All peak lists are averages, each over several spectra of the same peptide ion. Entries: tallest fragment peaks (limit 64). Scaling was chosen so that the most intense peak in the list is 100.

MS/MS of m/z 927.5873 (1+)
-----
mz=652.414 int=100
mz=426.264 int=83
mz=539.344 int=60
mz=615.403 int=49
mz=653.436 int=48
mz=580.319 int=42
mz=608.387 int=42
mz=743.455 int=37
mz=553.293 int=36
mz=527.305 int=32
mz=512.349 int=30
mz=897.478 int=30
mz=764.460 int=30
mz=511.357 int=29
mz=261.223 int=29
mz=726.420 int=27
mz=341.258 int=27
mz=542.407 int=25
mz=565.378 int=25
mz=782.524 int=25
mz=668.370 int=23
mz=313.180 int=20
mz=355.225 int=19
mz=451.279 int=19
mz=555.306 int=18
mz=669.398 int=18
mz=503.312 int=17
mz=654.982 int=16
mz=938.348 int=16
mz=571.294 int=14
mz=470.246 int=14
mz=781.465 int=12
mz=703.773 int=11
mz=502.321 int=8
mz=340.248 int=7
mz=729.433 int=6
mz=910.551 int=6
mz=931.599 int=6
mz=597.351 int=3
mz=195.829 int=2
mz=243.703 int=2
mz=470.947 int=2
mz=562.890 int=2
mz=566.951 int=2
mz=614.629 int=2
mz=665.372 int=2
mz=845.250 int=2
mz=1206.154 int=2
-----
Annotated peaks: y4 (502.321), y5 +L (615.403), y6 +Q (743.455), b3 +LAQ (313.180), b4 +L (426.264), b5 +L (539.344), b6 +I (652.414), b7 +E (781.465), y6-NH3 (726.420), b7-NH3 (764.460), a5 (511.357), p-NH3 (910.551), internal LLI (340.248), internal QLL (355.225)
Best match: LAQLLIEK [99%]
Modified residues: none | Chemical formula: C43H78N10O12 | Theoretical neutral mass: 926.5801 Da | Intensity explained: 45% | Bond coverage: 6 of 7 | Order taken from the database: L1-A2

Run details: This sample is of Zea mays origin. The technique used to fragment the peptides was CID.